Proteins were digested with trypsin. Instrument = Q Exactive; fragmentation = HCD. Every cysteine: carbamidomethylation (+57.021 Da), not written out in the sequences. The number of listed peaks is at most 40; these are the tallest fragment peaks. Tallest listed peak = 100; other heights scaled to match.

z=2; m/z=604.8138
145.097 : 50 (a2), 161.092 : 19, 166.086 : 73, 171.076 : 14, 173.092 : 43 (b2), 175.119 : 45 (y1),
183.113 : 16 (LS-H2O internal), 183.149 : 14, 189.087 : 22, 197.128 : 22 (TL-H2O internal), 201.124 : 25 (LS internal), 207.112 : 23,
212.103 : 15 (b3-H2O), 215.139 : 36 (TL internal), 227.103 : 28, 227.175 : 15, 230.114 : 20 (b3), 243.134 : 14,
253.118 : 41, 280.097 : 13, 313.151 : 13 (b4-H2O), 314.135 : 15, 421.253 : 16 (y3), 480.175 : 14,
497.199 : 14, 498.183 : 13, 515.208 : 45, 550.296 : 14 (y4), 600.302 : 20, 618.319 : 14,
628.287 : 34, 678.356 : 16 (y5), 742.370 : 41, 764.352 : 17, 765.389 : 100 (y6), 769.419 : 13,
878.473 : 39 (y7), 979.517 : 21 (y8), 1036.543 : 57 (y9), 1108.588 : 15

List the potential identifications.
- TAGTLSQEFVR: fairly high